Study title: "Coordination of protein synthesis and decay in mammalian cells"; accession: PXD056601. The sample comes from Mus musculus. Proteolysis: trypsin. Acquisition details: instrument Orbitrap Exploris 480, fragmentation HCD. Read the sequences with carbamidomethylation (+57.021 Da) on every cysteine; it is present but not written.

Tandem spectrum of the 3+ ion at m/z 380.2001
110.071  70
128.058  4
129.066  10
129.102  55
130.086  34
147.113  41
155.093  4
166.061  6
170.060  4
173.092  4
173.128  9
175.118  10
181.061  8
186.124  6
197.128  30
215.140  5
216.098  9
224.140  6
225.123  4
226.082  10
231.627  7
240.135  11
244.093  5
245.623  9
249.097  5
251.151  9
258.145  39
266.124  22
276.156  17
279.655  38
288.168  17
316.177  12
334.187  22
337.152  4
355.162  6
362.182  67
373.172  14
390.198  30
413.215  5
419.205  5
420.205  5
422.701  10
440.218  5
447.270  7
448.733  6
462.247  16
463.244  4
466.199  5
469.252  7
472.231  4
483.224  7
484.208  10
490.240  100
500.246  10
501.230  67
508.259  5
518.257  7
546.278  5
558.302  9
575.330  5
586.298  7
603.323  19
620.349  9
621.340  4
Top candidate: ELHQLQNEK [almost certain]
PTMs: none
Molecular formula: C48H79N15O17
Mass error: +0.6 ppm
Explained intensity: 67%
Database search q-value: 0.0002
Taxon: Mus musculus
Stretches of unproven order: E1-L2, H3-Q4
Annotation:
110.071  70 immonium H
128.058  4 n/a
129.066  10 n/a
129.102  55 y1-H2O
130.086  34 y1-NH3
147.113  41 y1
155.093  4 n/a
166.061  6 n/a
170.060  4 n/a
173.092  4 n/a
173.128  9 n/a
175.118  10 n/a
181.061  8 n/a
186.124  6 n/a
197.128  30 n/a
215.140  5 a2
216.098  9 int(NE-CO)
224.140  6 n/a
225.123  4 b2-H2O
226.082  10 int(NE-H2O)
231.627  7 n/a
240.135  11 n/a
244.093  5 int(NE)
245.623  9 b4-H2O^2
249.097  5 n/a
251.151  9 int(LH)
258.145  39 y2-H2O
266.124  22 int(HQ)
276.156  17 y2
279.655  38 n/a
288.168  17 n/a
316.177  12 y5^2
334.187  22 n/a
337.152  4 n/a
355.162  6 n/a
362.182  67 b3-H2O
373.172  14 y3-NH3
390.198  30 y3
413.215  5 n/a
419.205  5 n/a
420.205  5 n/a
422.701  10 n/a
440.218  5 y7-NH3^2
447.270  7 n/a
448.733  6 y7^2
462.247  16 n/a
463.244  4 n/a
466.199  5 n/a
469.252  7 n/a
472.231  4 n/a
483.224  7 n/a
484.208  10 n/a
490.240  100 b4-H2O
500.246  10 y4-H2O
501.230  67 y4-NH3
508.259  5 b4
518.257  7 y4
546.278  5 n/a
558.302  9 n/a
575.330  5 n/a
586.298  7 n/a
603.323  19 b5-H2O
620.349  9 n/a
621.340  4 b5